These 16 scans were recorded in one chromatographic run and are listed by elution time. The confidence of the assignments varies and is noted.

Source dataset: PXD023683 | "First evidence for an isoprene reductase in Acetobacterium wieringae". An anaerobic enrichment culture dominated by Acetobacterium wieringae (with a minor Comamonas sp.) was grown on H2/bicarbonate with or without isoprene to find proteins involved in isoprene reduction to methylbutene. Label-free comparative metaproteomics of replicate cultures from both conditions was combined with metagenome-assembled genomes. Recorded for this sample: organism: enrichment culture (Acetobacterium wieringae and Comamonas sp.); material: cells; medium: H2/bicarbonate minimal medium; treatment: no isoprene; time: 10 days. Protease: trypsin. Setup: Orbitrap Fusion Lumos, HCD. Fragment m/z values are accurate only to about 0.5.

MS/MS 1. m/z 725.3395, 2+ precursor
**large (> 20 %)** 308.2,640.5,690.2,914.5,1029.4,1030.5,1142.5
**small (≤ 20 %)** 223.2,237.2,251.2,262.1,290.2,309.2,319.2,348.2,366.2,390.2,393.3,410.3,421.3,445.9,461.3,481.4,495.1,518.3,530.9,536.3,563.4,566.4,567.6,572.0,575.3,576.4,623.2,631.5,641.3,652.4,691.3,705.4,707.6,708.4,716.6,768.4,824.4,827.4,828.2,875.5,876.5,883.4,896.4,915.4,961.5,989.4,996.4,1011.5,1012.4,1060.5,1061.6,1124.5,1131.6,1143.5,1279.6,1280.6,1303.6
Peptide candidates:
  AVHLDSHN[+0.9840]GGAAGDK | 99%
Formula: C59H92N20O23
Calculated mass: 1448.6644 Da
Error: +0.0 ppm
Order not shown by the fragments: A1-V2, H7-N8
Assigned peaks: y2 = 262.1, b3-H2O = 290.2, b3 = 308.2, y3 = 319.2, y4 = 390.2, a4 = 393.3, b4 = 421.3, y5 = 461.3, b5 = 536.3, y7 = 575.3, y7 M+1 = 576.4, b6 = 623.2, y13-H2O 2+ = 631.5, y13 2+ = 640.5, y14 2+ or y8 = 690.2, precursor-H2O 2+ = 716.6, y9 = 827.4, y9 M+1 = 828.2, b8 = 875.5, b8 M+1 = 876.5, y10-H2O = 896.4, y10 = 914.5, a10 = 961.5, b10 = 989.4, y11-H2O = 1011.5, y11 = 1029.4, y11 M+1 = 1030.5, b11 = 1060.5, b11 M+1 = 1061.6, y12-H2O = 1124.5, b12 = 1131.6, y12 = 1142.5, y12 M+1 = 1143.5, y13 = 1279.6, y13 M+1 = 1280.6, b14 = 1303.6

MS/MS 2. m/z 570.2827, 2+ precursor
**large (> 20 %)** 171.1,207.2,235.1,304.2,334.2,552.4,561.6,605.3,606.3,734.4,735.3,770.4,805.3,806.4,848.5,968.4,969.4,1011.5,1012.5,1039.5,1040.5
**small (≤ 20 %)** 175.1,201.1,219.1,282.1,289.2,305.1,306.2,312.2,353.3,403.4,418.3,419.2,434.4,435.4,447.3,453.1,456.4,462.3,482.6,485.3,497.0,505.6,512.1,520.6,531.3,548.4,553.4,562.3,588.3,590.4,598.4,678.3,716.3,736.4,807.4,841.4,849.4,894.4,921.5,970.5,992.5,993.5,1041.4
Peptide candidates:
  KYGIKN[+0.9840]ESAE | 85%
Formula: C49H78N12O19
Calculated mass: 1138.5506 Da
Error: +0.2 ppm
Order not shown by the fragments: G3-I4
Assigned peaks: y2-H2O = 201.1, y2 = 219.1, y3 = 306.2, a4 = 434.4, y4 = 435.4, b4 = 462.3, precursor-H2O 2+ = 561.6, b5 = 590.4, y6 = 678.3, y8 = 848.5, y8 M+1 = 849.4, b8 = 921.5, b9 = 992.5, y9 = 1011.5, y9 M+1 = 1012.5

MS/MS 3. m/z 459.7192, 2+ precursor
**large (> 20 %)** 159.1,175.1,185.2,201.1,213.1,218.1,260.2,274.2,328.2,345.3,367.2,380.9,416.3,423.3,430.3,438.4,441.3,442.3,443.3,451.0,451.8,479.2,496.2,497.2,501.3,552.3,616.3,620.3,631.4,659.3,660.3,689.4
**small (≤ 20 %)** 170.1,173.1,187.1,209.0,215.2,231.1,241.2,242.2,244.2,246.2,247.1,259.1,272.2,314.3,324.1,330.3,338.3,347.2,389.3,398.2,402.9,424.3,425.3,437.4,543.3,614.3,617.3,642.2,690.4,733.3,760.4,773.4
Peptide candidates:
  [+43.0058]-DAHEYLK | 90%
Formula: C40H59N11O14
Calculated mass: 917.4243 Da
Error: -0.5 ppm
Order not shown by the fragments: L6-K7
Assigned peaks: b1 = 159.1, y2-H2O = 242.2, y2 = 260.2, y5 2+ = 345.3, b3 = 367.2, y6 2+ = 380.9, y3 = 423.3, precursor-H2O 2+ = 451.0, b4 = 496.2, b4 M+1 = 497.2, y4 = 552.3, b5 = 659.3, b5 M+1 = 660.3, y5 = 689.4, y5 M+1 = 690.4, y6 = 760.4

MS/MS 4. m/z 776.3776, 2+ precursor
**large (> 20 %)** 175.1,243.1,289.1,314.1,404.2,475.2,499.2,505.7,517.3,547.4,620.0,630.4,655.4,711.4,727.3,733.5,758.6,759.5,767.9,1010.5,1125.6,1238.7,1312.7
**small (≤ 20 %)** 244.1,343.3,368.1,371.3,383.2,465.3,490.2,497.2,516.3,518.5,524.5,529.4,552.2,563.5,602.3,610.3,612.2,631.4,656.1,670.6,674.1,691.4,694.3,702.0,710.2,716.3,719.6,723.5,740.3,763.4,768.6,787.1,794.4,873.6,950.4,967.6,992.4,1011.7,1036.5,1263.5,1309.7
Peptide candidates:
  NQALDHDQLIN[+0.9840]NR | 98%
Formula: C63H102N22O24
Calculated mass: 1550.7437 Da
Error: -2.0 ppm
Order not shown by the fragments: none
Assigned peaks: y1 = 175.1, b2 = 243.1, y2 = 289.1, b3 = 314.1, y3 = 404.2, y4-H2O = 499.2, y8 2+ = 505.7, y4 = 517.3, y9 2+ = 563.5, y10 2+ = 620.0, y5 = 630.4, y11 2+ = 655.4, y12 2+ = 719.6, y6 = 758.6, y6 M+1 = 759.5, b7 = 794.4, y7 = 873.6, y8-H2O = 992.4, y8 = 1010.5, y9 = 1125.6, y10 = 1238.7, b11 = 1263.5, y11 = 1309.7

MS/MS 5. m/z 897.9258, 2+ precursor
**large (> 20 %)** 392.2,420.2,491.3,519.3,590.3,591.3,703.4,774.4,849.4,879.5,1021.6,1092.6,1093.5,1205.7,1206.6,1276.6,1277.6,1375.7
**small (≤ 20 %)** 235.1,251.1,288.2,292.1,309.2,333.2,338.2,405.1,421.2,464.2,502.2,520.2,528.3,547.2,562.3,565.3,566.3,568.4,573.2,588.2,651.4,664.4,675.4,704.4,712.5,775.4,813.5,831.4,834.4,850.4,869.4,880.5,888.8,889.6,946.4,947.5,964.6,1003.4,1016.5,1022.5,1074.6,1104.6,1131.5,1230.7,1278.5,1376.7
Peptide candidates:
  HN[-17.0265]GQVAIAGDGQVTMGEK | 70%
Assigned peaks: b2 = 235.1, b3 = 292.1, y3 = 333.2, a4 = 392.2, b4 = 420.2, b4 M+1 = 421.2, y4 = 464.2, a5 = 491.3, b5-NH3 = 502.2, b5 = 519.3, b5 M+1 = 520.2, a6 = 562.3, y5 = 565.3, y5 M+1 = 566.3, b6-NH3 = 573.2, b6 = 590.3, b6 M+1 = 591.3, y6 = 664.4, a7 = 675.4, b7 = 703.4, b7 M+1 = 704.4, b8 = 774.4, b9-H2O = 813.5, y8 = 849.4, y8 M+1 = 850.4, b10 = 946.4, y9 = 964.6, y10 = 1021.6, y10 M+1 = 1022.5, y11-H2O = 1074.6, y11 = 1092.6, y11 M+1 = 1093.5, b12 = 1131.5, y12 = 1205.7, y12 M+1 = 1206.6, b13 = 1230.7, y13 = 1276.6, y13 M+1 = 1277.6, y14 = 1375.7, y14 M+1 = 1376.7

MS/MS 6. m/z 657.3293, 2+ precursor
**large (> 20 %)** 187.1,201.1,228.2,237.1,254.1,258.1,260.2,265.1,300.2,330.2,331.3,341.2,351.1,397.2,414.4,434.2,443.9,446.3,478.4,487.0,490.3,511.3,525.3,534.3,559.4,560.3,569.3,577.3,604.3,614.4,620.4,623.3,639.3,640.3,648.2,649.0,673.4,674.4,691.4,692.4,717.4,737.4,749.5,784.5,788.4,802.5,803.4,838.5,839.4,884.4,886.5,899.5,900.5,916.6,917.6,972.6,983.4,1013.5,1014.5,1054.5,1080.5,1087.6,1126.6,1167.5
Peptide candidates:
  TYYHGDFVAIK | 99%
Formula: C63H88N14O17
Calculated mass: 1312.6452 Da
Error: -0.9 ppm
Order not shown by the fragments: T1-Y2, G5-D6
Assigned peaks: a2 = 237.1, y2 = 260.2, b2 = 265.1, y3 = 331.3, y8 2+ = 443.9, y9 2+ = 525.3, y5 = 577.3, b5-H2O = 604.3, b6 = 737.4, y7 = 749.5, b7 = 884.4, y8 = 886.5, b8 = 983.4, b9 = 1054.5, b10 = 1167.5

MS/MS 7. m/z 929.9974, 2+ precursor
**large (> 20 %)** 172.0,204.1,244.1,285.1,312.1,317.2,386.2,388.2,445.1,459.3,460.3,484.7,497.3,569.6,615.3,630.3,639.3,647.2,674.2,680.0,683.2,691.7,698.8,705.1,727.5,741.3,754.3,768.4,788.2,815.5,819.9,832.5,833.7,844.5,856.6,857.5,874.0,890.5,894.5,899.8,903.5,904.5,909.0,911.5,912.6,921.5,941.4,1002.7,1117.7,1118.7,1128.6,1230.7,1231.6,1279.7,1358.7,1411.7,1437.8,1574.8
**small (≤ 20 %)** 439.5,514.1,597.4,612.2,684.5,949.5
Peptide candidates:
  [+43.0058]-QITDKLDAVGNTTAAIGK | 85%
Formula: C78H135N23O29
Calculated mass: 1857.9796 Da
Error: +0.3 ppm
Order not shown by the fragments: A8-V9, G10-T13, G17-K18
Assigned peaks: b1 = 172.0, y2 = 204.1, b2 = 285.1, y3 = 317.2, b3 = 386.2, y4 = 388.2, y5 = 459.3, b5-NH3 = 612.2, y14 2+ = 680.0, y16 2+ = 788.2, y9 = 832.5, y9 M+1 = 833.7, y17 2+ = 844.5, b7 = 857.5, b8-NH3 = 911.5, precursor-H2O 2+ = 921.5, y11 = 1002.7, y12 = 1117.7, y12 M+1 = 1118.7, y13 = 1230.7, y13 M+1 = 1231.6, y14 = 1358.7, y16 = 1574.8

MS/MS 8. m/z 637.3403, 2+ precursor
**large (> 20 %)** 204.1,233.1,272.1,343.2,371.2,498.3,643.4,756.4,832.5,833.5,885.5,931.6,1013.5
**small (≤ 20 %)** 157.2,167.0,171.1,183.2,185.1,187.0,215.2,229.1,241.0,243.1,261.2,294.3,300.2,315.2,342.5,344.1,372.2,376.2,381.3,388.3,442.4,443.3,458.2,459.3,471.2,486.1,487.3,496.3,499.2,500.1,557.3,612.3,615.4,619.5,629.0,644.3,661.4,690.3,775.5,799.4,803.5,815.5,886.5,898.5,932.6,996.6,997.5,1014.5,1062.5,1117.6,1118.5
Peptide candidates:
  [+43.0058]-LDAVGNTTAAIGK | 90%
Formula: C53H92N16O20
Calculated mass: 1272.6674 Da
Error: -1.0 ppm
Order not shown by the fragments: A10-I11, G12-K13
Assigned peaks: b1 = 157.2, y2 = 204.1, b2 = 272.1, y3-NH3 = 300.2, a3 = 315.2, b3 = 343.2, y4 = 388.3, b4 or y5-NH3 = 442.4, y5 = 459.3, y7 = 661.4, y8 = 775.5, b8 = 815.5, y9 = 832.5, y9 M+1 = 833.5, y10 = 931.6, y10 M+1 = 932.6, y12 = 1117.6, y12 M+1 = 1118.5

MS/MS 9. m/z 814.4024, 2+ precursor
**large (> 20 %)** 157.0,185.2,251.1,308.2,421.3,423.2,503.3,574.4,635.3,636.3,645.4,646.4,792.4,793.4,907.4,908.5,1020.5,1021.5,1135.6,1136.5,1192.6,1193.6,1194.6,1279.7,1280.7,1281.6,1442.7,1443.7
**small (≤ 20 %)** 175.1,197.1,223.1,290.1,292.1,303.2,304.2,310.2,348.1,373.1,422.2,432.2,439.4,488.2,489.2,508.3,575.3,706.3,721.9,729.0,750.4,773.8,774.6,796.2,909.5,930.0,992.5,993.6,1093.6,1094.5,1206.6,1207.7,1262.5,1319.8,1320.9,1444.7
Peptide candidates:
  AIYSGDLDFAAAQER isolated at M+1 | 90%
Formula: C71H107N19O25
Calculated mass: 1625.7686 Da
Order not shown by the fragments: A1-I2
Assigned peaks: a2 or y1-H2O = 157.0, y1 = 175.1, b2 = 185.2, y2 = 304.2, b3 = 348.1, y3 = 432.2, y4 = 503.3, y5 = 574.4, y5 M+1 = 575.3, y6 = 645.4, y6 M+1 = 646.4, y13 2+ = 721.9, y7 = 792.4, y7 M+1 = 793.4, y8 = 907.4, y8 M+1 = 908.5, y9 = 1020.5, y9 M+1 = 1021.5, y10 = 1135.6, y10 M+1 = 1136.5, y11 = 1192.6, y11 M+1 = 1193.6, y12-NH3 = 1262.5, y12 = 1279.7, y12 M+1 = 1280.7, y13 = 1442.7, y13 M+1 = 1443.7

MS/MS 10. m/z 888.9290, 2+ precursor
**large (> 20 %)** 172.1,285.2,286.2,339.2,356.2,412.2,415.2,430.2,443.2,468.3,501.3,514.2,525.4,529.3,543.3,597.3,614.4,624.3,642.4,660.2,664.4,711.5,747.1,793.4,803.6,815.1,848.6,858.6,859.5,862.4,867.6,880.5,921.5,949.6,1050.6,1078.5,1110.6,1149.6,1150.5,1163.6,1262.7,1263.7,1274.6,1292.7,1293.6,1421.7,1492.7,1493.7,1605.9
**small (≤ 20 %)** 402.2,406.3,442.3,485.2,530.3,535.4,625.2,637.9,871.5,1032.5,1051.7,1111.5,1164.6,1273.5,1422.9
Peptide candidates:
  DGLEVIAESSDTEALAR isolated at M+1 | 90%
Formula: C73H122N20O31
Calculated mass: 1774.8585 Da
Order not shown by the fragments: D1-E4, S10-D11, T12-E13, A14-R17
Assigned peaks: y4-H2O = 412.2, b4 = 415.2, y4 = 430.2, b5 = 514.2, y6 = 660.2, y8 = 862.4, y9 = 949.6, y10 = 1078.5, y11 = 1149.6, y11 M+1 = 1150.5, y12 = 1262.7

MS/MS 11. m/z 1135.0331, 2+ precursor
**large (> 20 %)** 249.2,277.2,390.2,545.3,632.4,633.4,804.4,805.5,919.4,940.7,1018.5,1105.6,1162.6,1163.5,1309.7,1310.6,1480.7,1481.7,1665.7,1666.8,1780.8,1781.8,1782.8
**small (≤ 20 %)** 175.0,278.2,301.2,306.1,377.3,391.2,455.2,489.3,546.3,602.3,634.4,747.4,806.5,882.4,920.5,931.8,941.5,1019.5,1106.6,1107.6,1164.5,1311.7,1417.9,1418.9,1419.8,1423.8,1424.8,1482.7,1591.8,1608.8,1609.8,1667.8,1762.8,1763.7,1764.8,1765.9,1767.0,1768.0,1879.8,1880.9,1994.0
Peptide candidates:
  YLLVN[+0.9840]GQGNFGSVDGDSPAAMR | 75%
  YLLVNGQGN[+0.9840]FGSVDGDSPAAMR | 15%
  YLLVNGQ[+0.9840]GNFGSVDGDSPAAMR | 5%
The fragments leave the site open.
Assigned peaks, assuming the first: y1 = 175.0, a2 = 249.2, b2 = 277.2, y2 = 306.1, y3 = 377.3, b3 = 390.2, b3 M+1 = 391.2, b4 = 489.3, y5 = 545.3, y5 M+1 = 546.3, y6 = 632.4, y7 = 747.4, y8 = 804.4, y8 M+1 = 805.5, y9 = 919.4, y9 M+1 = 920.5, y19 2+ = 940.7, y10 = 1018.5, y10 M+1 = 1019.5, y11 = 1105.6, y11 M+1 = 1106.6, b10 = 1107.6, y12 = 1162.6, y12 M+1 = 1163.5, y13 = 1309.7, y13 M+1 = 1310.6, y14 = 1423.8, y14 M+1 = 1424.8, y15 = 1480.7, y15 M+1 = 1481.7, y16-NH3 = 1591.8, y16 = 1608.8, y16 M+1 = 1609.8, y17 = 1665.7, y17 M+1 = 1666.8, y18-H2O = 1762.8, y18-NH3 = 1763.7, y18-NH3 M+1 = 1764.8, y18 = 1780.8, y18 M+1 = 1781.8, y19 = 1879.8, y19 M+1 = 1880.9

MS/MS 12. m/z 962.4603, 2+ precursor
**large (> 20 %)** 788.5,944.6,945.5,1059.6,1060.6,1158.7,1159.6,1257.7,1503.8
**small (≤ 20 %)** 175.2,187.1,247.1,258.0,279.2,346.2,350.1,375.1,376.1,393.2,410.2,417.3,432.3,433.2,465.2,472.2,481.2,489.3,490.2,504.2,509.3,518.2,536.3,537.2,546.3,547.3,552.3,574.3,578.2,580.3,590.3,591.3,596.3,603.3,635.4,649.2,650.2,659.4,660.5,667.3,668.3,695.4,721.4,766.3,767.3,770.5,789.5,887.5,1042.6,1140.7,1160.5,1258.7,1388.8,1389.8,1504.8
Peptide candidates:
  ADAYDMVVN[+0.9840]GVELGGGSIR | 95%
Formula: C81H130N22O30S
Calculated mass: 1922.9044 Da
Error: +0.9 ppm
Order not shown by the fragments: A1-D2, S17-I18
Assigned peaks: y1 = 175.2, b2 = 187.1, b3 = 258.0, y3 = 375.1, a4 = 393.2, y4 = 432.3, y5-NH3 = 472.2, y5 = 489.3, b5-H2O = 518.2, b5 = 536.3, b5 M+1 = 537.2, y6 = 546.3, y6 M+1 = 547.3, b6-H2O = 649.2, y7 = 659.4, y7 M+1 = 660.5, b6 = 667.3, b6 M+1 = 668.3, b7 = 766.3, b7 M+1 = 767.3, y8-H2O = 770.5, y8 = 788.5, y8 M+1 = 789.5, y9 = 887.5, y10 = 944.6, y10 M+1 = 945.5, y11-NH3 = 1042.6, y11 = 1059.6, y11 M+1 = 1060.6, y12-H2O = 1140.7, y12 = 1158.7, y12 M+1 = 1159.6, y13 = 1257.7, y13 M+1 = 1258.7, y14 = 1388.8, y14 M+1 = 1389.8, y15 = 1503.8, y15 M+1 = 1504.8

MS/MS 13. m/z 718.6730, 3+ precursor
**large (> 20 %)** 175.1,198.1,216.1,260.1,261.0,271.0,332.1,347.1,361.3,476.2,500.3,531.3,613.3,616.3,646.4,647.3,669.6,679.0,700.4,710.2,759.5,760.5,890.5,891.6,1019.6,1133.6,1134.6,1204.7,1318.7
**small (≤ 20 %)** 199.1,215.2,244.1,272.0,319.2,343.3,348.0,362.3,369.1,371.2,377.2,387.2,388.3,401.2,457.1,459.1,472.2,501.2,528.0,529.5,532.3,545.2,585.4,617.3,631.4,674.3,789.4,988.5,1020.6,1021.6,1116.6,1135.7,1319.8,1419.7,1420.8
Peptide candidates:
  [+43.0058]-TAMESATTNANEMIDGLTLK | 75%
Assigned peaks: b2-H2O = 198.1, b2 = 216.1, y2 = 260.1, a3 = 319.2, y3-H2O = 343.3, b3 = 347.1, y3 = 361.3, y3 M+1 = 362.3, b4 = 476.2, y5 = 531.3, y5 M+1 = 532.3, b5-H2O = 545.2, b6-H2O = 616.3, b6-H2O M+1 = 617.3, y6 = 646.4, y6 M+1 = 647.3, y7 = 759.5, y7 M+1 = 760.5, y8 = 890.5, y8 M+1 = 891.6, y9 = 1019.6, y9 M+1 = 1020.6, y10-NH3 = 1116.6, y10 = 1133.6, y10 M+1 = 1134.6, y11 = 1204.7, y12 = 1318.7, y12 M+1 = 1319.8, y13 = 1419.7

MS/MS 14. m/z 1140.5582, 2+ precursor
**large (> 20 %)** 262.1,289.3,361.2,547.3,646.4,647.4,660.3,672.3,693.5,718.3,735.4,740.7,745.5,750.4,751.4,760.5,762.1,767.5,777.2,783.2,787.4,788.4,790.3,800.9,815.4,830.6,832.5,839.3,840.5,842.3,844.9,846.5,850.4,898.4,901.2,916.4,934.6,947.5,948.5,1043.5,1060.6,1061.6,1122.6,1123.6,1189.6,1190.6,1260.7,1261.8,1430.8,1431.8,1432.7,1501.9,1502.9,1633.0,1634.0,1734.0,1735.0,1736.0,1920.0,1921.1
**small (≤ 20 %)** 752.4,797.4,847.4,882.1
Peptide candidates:
  NM[+15.9949]VN[+0.9840]ATMAGLAELTTVEEVAAK | 90%
Formula: C95H162N24O36S2
Calculated mass: 2279.1025 Da
Error: -0.3 ppm
Order not shown by the fragments: N1-M2, N4-A5, G9-L10, E17-V19, A20-K22
Assigned peaks: b2 = 262.1, y3 = 289.3, b3 = 361.2, b5 = 547.3, y6 = 646.4, y6 M+1 = 647.4, y7 = 745.5, y15 2+ or a7 = 751.4, y8 = 846.5, y8 M+1 = 847.4, b8 = 850.4, y9 = 947.5, y9 M+1 = 948.5, y10 = 1060.6, y10 M+1 = 1061.6, y11 = 1189.6, y11 M+1 = 1190.6, y12 = 1260.7, y12 M+1 = 1261.8, y14 = 1430.8, y14 M+1 = 1431.8, y15 = 1501.9, y15 M+1 = 1502.9, y16 = 1633.0, y16 M+1 = 1634.0, y17 = 1734.0, y17 M+1 = 1735.0, y19 = 1920.0, y19 M+1 = 1921.1

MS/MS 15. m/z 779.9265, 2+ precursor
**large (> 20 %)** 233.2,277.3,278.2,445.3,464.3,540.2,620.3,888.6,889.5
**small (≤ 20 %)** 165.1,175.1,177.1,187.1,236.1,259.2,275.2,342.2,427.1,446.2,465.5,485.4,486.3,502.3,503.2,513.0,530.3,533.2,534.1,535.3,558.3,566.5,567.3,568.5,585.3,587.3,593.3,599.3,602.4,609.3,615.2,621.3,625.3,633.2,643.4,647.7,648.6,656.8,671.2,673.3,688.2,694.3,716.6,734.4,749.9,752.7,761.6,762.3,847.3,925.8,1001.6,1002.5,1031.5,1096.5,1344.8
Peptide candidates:
  TLDDLLPEAFAVVR | 75%
Assigned peaks: y1 = 175.1, a2 = 187.1, b4 = 445.3, a5 = 530.3, b5-H2O = 540.2, b5 = 558.3, a6 = 643.4, b6 = 671.2, y8 = 888.6, y8 M+1 = 889.5, y9 = 1001.6, y9 M+1 = 1002.5, y12 = 1344.8

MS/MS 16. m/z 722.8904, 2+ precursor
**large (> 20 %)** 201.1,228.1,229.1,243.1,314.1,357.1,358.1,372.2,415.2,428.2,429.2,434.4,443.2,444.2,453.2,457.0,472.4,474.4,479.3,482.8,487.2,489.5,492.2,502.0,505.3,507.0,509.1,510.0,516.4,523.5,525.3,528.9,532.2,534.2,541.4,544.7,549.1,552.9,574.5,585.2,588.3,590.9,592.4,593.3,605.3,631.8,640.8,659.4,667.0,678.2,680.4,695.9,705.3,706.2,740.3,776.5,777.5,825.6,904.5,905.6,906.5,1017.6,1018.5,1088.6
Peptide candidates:
  [+43.0058]-AIEALQAISAATSR | 85%
Formula: C60H105N19O22
Calculated mass: 1443.7682 Da
Error: -1.3 ppm
Order not shown by the fragments: A1-I2, A11-R14
Assigned peaks: b2 = 228.1, b3 = 357.1, b3 M+1 = 358.1, b4 = 428.2, b4 M+1 = 429.2, y4 = 434.4, y5 = 505.3, b5 = 541.4, y6 = 592.4, y6 M+1 = 593.3, y7 = 705.3, b7 = 740.3, y8 = 776.5, y8 M+1 = 777.5, y9 = 904.5, y9 M+1 = 905.6, y10 = 1017.6, y11 = 1088.6